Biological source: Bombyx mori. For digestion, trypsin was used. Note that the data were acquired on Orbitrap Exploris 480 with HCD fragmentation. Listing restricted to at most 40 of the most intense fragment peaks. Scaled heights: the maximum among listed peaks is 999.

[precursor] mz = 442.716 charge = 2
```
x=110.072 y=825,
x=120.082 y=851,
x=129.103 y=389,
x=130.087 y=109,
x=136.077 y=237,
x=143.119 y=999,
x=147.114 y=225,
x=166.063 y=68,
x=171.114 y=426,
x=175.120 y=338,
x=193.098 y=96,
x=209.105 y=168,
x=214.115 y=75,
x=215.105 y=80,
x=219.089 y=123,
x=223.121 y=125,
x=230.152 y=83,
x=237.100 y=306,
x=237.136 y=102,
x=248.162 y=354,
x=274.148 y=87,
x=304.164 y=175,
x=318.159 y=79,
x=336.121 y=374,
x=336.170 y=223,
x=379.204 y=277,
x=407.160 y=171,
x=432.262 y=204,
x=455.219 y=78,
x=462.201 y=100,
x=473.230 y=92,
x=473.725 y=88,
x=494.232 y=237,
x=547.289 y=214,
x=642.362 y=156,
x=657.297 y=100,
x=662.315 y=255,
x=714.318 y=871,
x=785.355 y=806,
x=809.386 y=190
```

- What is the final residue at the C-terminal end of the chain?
  The residue is lysine (K).

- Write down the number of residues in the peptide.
  Number of residues: 8.

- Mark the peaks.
  y1 at 147.114; y2 at 248.162; y3 at 379.204; y4 at 494.232; y5 at 657.297; y6 at 714.318; y7 at 785.355; b2 at 171.114; y1-H2O at 129.103; y1-NH3 at 130.087; y2-H2O at 230.152; a2 at 143.119; int GYD at 336.121; int AGYD at 407.160; Imm-Y at 136.077

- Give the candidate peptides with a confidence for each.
  VAGYDMTK
Reliability: 99%

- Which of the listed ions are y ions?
  y1, y2, y3, y4, y5, y6 and y7.

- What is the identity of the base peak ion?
  The signal at m/z 143.119 is annotated a2: the first 2 residues (VA), charge 1+, minus CO.